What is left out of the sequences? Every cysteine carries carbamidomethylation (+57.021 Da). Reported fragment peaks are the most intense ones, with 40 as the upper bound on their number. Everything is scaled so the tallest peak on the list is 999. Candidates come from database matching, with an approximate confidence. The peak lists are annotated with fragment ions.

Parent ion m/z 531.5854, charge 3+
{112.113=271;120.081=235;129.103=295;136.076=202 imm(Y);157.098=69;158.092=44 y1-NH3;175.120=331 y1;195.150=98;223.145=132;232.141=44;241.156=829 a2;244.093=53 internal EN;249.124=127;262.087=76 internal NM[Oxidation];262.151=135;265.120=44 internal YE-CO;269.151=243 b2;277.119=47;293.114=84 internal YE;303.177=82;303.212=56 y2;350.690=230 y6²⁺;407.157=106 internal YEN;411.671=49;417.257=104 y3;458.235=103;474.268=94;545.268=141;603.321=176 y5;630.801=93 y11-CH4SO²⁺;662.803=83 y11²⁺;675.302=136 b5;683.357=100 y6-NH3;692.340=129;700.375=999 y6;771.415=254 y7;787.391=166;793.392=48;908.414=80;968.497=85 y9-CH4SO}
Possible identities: {"[Delta:H(2)C(2)]-EIYENM[Oxidation]APGENKR": "90%"}
Monoisotopic mass: 1591.7301 Da
Cleavages seen: 8 of 12
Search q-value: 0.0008
Protein match: 26S proteasome non-ATPase regulatory subunit 2 (PSMD2, Q13200)
Position in protein: 108-120
Taxon: Homo sapiens
Observed mass: 1591.734 Da
Stretches of unproven order: E1-I2, Y3-N5, G9-E10

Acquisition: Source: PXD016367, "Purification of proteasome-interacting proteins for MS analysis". The sample was obtained from Homo sapiens. Sample details: strain: HCT116; material: cells; genotype: PSMD6-EGFP-3xFLAG knock-in (homozygous); treatment: formaldehyde cross-linking 0.2%; extract: anti-FLAG pull-down, FLAG peptide elution. Proteins were digested with trypsin. The fragmentation method was HCD, and the measurements were made on Q Exactive.